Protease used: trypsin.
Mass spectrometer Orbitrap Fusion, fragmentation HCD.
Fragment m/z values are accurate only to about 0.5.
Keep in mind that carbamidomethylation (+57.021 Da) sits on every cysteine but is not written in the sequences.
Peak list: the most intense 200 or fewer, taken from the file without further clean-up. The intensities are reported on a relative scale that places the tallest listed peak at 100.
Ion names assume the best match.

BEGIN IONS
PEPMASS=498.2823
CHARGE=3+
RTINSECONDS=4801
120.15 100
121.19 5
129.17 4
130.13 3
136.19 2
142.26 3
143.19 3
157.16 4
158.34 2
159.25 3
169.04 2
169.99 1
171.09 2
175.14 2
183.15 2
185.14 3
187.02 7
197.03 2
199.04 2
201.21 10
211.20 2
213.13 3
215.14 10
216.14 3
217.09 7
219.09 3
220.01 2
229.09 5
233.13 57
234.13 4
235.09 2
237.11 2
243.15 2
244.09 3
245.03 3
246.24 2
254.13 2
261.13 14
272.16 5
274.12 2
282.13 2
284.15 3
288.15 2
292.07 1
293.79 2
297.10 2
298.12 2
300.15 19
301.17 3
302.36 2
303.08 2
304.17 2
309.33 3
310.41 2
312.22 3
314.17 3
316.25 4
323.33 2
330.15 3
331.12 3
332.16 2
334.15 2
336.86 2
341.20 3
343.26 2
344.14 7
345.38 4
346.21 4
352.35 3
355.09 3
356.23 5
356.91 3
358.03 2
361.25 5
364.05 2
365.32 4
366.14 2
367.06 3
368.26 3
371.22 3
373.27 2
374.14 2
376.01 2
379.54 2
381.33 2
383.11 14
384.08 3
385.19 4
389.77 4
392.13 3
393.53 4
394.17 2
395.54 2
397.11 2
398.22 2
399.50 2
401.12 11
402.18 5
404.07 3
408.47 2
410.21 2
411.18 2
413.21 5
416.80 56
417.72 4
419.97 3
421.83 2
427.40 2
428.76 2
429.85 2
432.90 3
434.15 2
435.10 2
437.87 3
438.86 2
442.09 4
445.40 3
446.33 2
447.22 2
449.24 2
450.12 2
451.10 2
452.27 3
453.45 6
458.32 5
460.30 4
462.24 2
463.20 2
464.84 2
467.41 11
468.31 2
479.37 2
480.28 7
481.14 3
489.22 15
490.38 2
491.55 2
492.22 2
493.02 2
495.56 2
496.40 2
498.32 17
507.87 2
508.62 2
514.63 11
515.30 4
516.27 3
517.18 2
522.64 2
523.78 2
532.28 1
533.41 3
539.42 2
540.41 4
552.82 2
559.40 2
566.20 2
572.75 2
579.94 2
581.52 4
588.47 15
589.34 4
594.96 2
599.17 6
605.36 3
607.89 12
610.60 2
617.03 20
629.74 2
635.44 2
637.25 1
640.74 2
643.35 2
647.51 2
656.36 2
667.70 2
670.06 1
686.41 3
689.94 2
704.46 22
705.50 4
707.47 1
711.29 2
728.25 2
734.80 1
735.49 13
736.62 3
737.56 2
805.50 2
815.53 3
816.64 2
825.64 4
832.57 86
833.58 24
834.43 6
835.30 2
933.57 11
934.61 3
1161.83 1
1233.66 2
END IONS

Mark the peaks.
{"489.22": "y3+", "588.47": "y4+", "735.49": "y5+", "832.57": "y6+", "416.80": "y6++", "933.57": "y7+", "467.41": "y7++", "617.03": "y10++", "261.13": "b2+", "447.22": "b4+", "607.89": "y10-H2O++", "233.13": "a2+", "120.15": "imm. F", "490.38": "y3+ isotope", "589.34": "y4+ isotope", "736.62": "y5+ isotope", "833.58": "y6+ isotope", "934.61": "y7+ isotope"}

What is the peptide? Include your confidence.
1. FLADLTPFVWRK (99%)

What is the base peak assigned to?
For m/z 120.15, the assignment is imm. F: the immonium ion of phenylalanine.

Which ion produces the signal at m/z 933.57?
m/z 933.57 is labelled y7+, which refers to the last 7 residues (TPFVWRK), charge 1+.

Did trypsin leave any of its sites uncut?
Yes, 1: after R11.

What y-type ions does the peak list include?
y3, y4, y5, y6, y7 and y10.